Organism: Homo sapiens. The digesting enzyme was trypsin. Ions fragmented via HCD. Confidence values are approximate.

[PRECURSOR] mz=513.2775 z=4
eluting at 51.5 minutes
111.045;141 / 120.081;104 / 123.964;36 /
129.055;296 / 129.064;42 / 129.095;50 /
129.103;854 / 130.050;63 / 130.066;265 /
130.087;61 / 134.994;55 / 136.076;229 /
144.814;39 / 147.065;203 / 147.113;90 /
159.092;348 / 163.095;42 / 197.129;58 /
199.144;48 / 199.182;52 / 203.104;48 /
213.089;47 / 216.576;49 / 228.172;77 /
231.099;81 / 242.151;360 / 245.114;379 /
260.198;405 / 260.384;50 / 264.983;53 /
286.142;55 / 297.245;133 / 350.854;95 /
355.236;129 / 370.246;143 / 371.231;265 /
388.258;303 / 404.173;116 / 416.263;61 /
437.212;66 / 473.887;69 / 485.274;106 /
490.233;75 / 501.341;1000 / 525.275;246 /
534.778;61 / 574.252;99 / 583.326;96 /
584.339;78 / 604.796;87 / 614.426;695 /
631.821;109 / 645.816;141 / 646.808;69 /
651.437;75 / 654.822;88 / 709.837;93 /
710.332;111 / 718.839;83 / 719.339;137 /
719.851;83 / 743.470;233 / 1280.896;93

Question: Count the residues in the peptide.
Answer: A total of 16 residues.

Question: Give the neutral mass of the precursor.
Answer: The m/z less the proton mass (1.00728), all multiplied by 4, is 2049.081 Da.

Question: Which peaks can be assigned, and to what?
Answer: 147.113 -> y1, 260.198 -> y2, 388.258 -> y3, 501.341 -> y4, 614.426 -> y5, 743.470 -> y6, 228.172 -> b2, 485.274 -> b4, 718.839 -> b11^2+, 129.103 -> y1-H2O, 130.087 -> y1-NH3, 370.246 -> y3-H2O, 371.231 -> y3-NH3, 709.837 -> b11-H2O^2+, 710.332 -> b11-NH3^2+, 203.104 -> internal ET-CO, 213.089 -> internal ET-H2O, 231.099 -> internal ET, 242.151 -> internal LQ, 355.236 -> internal LLQ, 136.076 -> Y immonium, 159.092 -> W immonium, 719.339 -> b11^2+ 13C

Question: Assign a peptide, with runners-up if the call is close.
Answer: VKEQKDYWETELLQLK, 0.99

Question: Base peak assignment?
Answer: At m/z 501.341 the ion is y4, which denotes the last 4 residues (LQLK), charge 1+.